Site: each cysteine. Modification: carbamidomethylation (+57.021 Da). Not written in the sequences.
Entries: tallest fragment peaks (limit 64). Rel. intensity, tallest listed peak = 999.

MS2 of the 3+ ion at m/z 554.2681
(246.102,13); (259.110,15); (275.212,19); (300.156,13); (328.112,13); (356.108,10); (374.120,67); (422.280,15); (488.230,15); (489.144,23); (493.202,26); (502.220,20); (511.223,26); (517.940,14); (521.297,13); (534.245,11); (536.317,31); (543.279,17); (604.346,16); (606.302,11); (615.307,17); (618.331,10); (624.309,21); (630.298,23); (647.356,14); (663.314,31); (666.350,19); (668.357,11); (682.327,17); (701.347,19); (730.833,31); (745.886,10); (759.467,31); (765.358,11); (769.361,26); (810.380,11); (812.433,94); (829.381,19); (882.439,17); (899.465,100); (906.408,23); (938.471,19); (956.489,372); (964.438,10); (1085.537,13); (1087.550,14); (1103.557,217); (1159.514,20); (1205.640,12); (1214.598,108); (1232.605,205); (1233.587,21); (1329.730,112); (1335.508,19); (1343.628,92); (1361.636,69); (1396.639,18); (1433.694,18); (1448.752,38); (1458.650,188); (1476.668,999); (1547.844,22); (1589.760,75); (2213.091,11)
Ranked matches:
* AIDQ(+0.98)EFGSFENFKK [95%]
PTMs: deamidation on Q4
Molecular formula: C76H109N17O25
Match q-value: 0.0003
Residues the ladder does not order: F9-E10
Fragment ions:
* 275.212 = y2 +KK
* 422.280 = y3 +F
* 536.317 = y4 +N
* 812.433 = y6 +FE
* 899.465 = y7 +S
* 956.489 = y8 +G
* 1103.557 = y9 +F
* 1232.605 = y10 +E
* 1361.636 = y11 +Q(+0.98)
* 1476.668 = y12 +D
* 1589.760 = y13 +I
* 300.156 = b3 +AID
* 647.356 = y5-H2O
* 882.439 = y7-NH3
* 938.471 = y8-H2O
* 1085.537 = y9-H2O
* 543.279 = y9-H2O(2+)
* 1214.598 = y10-H2O
* 1343.628 = y11-H2O
* 1458.650 = y12-H2O
* 356.108 = int DQ(+0.98)E-H2O
* 374.120 = int DQ(+0.98)E

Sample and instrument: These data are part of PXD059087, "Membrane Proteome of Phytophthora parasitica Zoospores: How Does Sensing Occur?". Organism(s): Phytophthora nicotianae. Conditions of this sample: material: zoospore flagella membrane fraction; time: zoospore stage; medium: V8 liquid medium, then 2% water agar for 7 days, zoospores released in water; extract: membrane-enriched (Mem-PER), SDS-PAGE gel band in-gel tryptic digest. The digesting enzyme was trypsin. The instrument used was timsTOF Pro.